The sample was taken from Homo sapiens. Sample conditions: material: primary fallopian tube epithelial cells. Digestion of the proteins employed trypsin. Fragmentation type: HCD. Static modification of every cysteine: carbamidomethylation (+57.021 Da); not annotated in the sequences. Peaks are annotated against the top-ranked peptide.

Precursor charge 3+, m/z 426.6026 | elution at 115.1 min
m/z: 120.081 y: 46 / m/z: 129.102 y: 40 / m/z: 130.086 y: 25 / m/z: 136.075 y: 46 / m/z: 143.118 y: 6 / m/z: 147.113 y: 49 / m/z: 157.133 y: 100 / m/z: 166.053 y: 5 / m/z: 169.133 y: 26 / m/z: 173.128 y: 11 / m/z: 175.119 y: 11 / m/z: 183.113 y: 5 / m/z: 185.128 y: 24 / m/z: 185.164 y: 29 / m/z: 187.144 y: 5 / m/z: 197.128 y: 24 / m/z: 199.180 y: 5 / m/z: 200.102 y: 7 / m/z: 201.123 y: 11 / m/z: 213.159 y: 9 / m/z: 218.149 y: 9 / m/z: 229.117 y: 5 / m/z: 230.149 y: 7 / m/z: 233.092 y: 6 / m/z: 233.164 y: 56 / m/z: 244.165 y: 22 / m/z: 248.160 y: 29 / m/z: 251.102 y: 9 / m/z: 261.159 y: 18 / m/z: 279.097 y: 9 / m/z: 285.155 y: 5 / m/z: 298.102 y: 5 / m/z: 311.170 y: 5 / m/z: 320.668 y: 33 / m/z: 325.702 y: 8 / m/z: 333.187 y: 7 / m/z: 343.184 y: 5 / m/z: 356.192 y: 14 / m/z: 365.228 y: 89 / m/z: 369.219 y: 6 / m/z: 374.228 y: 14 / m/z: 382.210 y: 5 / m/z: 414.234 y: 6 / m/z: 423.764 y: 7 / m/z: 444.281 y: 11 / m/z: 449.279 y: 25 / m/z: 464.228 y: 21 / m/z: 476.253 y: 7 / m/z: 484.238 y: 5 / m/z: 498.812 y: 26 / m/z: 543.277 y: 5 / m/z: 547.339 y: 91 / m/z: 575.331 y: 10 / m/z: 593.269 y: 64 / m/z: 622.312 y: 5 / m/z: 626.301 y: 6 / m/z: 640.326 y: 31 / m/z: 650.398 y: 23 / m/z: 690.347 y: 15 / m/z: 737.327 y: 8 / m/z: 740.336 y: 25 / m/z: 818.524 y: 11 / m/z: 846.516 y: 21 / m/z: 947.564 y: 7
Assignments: 147.113 (y1 +K); 248.160 (y2 +T); 444.281 (y4 +PV); 449.279 (y8^2); 498.812 (y9^2 +V); 547.339 (y10^2 +P); 365.228 (y10^3); 185.128 (b2 +AI); 129.102 (y1-H2O); 130.086 (y1-NH3); 230.149 (y2-H2O); 157.133 (a2); 650.398 (int. PVTRPV)
Proposed sequence: AIPVTRPVPVTK - 99%
Modified residues: none
Formula: C59H104N16O15
Intensity explained: 42%
Protein match: Zinc finger protein 512B (ZNF512B, Q96KM6)
Precursor neutral mass: 1276.786 Da
Residues the ladder does not order: A1-I2, T5-V8, P9-V10